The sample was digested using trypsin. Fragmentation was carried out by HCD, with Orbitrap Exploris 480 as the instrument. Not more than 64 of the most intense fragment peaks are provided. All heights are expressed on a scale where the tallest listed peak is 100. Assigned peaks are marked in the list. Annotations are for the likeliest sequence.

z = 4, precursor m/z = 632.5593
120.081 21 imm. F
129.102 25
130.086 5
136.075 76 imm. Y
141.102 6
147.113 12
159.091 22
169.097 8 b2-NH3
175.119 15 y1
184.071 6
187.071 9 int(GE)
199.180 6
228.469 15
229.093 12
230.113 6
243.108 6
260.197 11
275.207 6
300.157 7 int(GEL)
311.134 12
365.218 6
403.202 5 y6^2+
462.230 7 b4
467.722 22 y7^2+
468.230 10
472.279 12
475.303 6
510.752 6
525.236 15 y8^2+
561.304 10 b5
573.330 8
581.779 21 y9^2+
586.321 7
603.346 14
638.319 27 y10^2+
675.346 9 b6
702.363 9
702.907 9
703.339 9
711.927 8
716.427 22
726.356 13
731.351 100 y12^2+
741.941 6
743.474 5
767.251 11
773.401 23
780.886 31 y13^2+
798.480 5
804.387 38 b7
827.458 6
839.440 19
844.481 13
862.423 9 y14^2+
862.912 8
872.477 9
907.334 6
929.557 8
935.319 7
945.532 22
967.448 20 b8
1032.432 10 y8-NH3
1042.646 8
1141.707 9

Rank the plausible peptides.
KGEFVNEYVGELIDEEECRLR
Reliability: secure
Next best: nothing close

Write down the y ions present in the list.
y1, y6, y7, y8, y9, y10, y12, y13 and y14.

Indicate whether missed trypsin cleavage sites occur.
The peptide has 2, after K1 and R19.

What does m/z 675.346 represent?
m/z 675.346 = b6; the first 6 residues (KGEFVN), charge 1+.